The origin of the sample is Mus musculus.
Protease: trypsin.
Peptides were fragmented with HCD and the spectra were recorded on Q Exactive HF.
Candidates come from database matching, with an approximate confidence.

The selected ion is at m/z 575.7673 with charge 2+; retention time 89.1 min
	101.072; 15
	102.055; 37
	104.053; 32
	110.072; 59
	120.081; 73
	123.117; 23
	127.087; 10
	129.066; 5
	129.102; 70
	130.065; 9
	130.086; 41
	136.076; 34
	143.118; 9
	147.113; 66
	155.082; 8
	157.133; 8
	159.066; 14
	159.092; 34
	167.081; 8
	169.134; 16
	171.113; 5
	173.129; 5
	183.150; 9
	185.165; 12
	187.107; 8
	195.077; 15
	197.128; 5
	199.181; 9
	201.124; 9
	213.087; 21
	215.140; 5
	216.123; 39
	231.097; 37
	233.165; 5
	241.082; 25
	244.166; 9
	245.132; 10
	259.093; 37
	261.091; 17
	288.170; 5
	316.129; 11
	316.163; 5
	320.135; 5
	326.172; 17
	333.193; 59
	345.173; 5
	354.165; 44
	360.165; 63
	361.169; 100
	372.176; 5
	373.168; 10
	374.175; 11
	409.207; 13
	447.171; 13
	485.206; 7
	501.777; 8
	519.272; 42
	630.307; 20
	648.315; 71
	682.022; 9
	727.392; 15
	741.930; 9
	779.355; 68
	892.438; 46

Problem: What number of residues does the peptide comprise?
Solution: The peptide is 8 residues long.

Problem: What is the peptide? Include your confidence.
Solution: {"EELMEWWK": "99%"}

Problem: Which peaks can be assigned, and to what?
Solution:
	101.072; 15 [?]
	102.055; 37 [a1]
	104.053; 32 [imm(M)]
	110.072; 59 [?]
	120.081; 73 [?]
	123.117; 23 [?]
	127.087; 10 [?]
	129.066; 5 [?]
	129.102; 70 [y1-H2O]
	130.065; 9 [?]
	130.086; 41 [y1-NH3]
	136.076; 34 [?]
	143.118; 9 [?]
	147.113; 66 [y1]
	155.082; 8 [?]
	157.133; 8 [?]
	159.066; 14 [?]
	159.092; 34 [imm(W)]
	167.081; 8 [?]
	169.134; 16 [?]
	171.113; 5 [?]
	173.129; 5 [?]
	183.150; 9 [?]
	185.165; 12 [?]
	187.107; 8 [?]
	195.077; 15 [?]
	197.128; 5 [?]
	199.181; 9 [?]
	201.124; 9 [?]
	213.087; 21 [?]
	215.140; 5 [?]
	216.123; 39 [?]
	231.097; 37 [a2]
	233.165; 5 [?]
	241.082; 25 [b2-H2O]
	244.166; 9 [?]
	245.132; 10 [internal-LM]
	259.093; 37 [b2]
	261.091; 17 [internal-ME]
	288.170; 5 [?]
	316.129; 11 [internal-EW]
	316.163; 5 [y2-NH3]
	320.135; 5 [?]
	326.172; 17 [?]
	333.193; 59 [y2]
	345.173; 5 [internal-WW-CO]
	354.165; 44 [b3-H2O]
	360.165; 63 [?]
	361.169; 100 [?]
	372.176; 5 [b3]
	373.168; 10 [internal-WW]
	374.175; 11 [internal-ELM]
	409.207; 13 [?]
	447.171; 13 [internal-MEW]
	485.206; 7 [b4-H2O]
	501.777; 8 [?]
	519.272; 42 [y3]
	630.307; 20 [y4-H2O]
	648.315; 71 [y4]
	682.022; 9 [?]
	727.392; 15 [?]
	741.930; 9 [?]
	779.355; 68 [y5]
	892.438; 46 [y6]